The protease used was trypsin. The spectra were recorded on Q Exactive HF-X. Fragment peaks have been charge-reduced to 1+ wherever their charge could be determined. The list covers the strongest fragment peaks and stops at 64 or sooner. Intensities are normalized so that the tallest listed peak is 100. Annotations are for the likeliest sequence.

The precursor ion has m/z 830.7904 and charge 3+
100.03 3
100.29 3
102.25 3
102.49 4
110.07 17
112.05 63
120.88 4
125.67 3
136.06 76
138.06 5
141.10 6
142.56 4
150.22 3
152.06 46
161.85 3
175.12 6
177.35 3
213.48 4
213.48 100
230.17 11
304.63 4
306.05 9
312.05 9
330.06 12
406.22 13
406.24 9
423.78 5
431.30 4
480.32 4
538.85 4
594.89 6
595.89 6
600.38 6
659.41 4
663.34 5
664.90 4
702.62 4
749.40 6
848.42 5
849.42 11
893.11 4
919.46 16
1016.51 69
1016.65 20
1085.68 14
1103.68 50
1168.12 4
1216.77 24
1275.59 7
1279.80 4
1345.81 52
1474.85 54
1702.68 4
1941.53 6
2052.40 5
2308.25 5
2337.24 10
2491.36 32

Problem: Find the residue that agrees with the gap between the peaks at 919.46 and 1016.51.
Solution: The step is 97.05; proline (P) has residue mass 97.05 and matches it.

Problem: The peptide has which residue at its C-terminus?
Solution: Arginine, i.e. R.

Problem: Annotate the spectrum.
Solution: y1 +R = 175.12, y7 = 663.34, y10 +GGA = 848.42, y11 +A = 919.46, y12 +P = 1016.51, b4++ = 423.78, b5++ +L = 480.32, b6 +G = 1016.65, b7 +S = 1103.68, b8 +L = 1216.77, b9 +E = 1345.81, b10 +E = 1474.85, b7-H2O = 1085.68, whole tag = 230.17

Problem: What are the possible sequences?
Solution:
- [TMT6plex]-K[TMT6plex]TGTLGSLEEPAGGASVSAGSR, firm